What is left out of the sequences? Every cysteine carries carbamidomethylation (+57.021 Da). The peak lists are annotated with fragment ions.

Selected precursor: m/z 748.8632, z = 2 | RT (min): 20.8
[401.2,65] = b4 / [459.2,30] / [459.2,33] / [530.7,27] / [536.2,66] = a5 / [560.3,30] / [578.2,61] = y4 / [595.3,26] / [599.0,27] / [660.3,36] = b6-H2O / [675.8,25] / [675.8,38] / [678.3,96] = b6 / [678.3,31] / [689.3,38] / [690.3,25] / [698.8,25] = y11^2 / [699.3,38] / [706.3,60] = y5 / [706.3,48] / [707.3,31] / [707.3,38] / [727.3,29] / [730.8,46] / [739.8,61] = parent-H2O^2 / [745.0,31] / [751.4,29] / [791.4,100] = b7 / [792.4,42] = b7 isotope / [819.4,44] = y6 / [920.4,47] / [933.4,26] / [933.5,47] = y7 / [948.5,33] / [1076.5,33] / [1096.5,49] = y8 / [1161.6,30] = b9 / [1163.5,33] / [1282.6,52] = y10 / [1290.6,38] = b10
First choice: TLADYNIQK(gg)EST, 99%
Modifications: a diglycine remnant of ubiquitin on K9; Molecular formula: C63H101N17O25; Calculated mass: 1495.7155 Da; Precursor error: -2.4 ppm; Backbone bonds with an ion: 9 of 11; From protein: Ubiquitin-ribosomal protein eL40 fusion protein (A0A7L5NVQ0); Protein positions: 55-66; Cleavage: one end was not made by the enzyme

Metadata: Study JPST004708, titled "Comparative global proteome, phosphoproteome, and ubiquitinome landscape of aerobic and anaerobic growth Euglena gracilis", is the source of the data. Sample source (organism): Euglena gracilis. Conditions of this sample: strain: NIES-48; material: cells; treatment: aerobic; medium: nitrogen-free modified Cramer-Myers medium pH 3.5; extract: K-epsilon-GG ubiquitin remnant peptide enrichment; method: timsTOF HT, 60 min gradient, DDA. enzyme=trypsin. MS2 resolution: low (0.5 m/z tolerance).